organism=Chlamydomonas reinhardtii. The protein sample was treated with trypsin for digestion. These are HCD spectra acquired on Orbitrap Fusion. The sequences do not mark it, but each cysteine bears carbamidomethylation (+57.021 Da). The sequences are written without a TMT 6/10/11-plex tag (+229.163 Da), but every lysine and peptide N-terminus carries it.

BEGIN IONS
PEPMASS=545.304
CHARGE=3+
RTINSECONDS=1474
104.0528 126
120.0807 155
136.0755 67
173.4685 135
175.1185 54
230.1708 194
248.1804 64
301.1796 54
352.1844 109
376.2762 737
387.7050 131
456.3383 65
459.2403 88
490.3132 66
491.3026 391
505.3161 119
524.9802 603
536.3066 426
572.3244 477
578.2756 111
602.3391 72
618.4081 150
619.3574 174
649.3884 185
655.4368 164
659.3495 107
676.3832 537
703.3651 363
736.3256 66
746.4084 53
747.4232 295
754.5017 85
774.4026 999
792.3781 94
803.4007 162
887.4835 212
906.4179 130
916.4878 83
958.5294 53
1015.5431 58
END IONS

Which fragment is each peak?
774.4026 is b5; 376.2762 is y1; 676.3832 is y4; 572.3244 is b3; 491.3026 is y2; 703.3651 is b4; 747.4232 is y5; 887.4835 is b6; 230.1708 is intact tag; 619.3574 is y3; 104.0528 is M immonium; 459.2403 is b2; 602.3391 is y3-NH3; 1015.5431 is b8; 301.1796 is y3-H2O 2+; 746.4084 is a5; 958.5294 is b7

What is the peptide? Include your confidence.
DNIMALAGQDK
P(correct): 99%

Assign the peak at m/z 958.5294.
You are looking at b7 at m/z 958.5294, which corresponds to the first 7 residues (DNIMALA), charge 1+.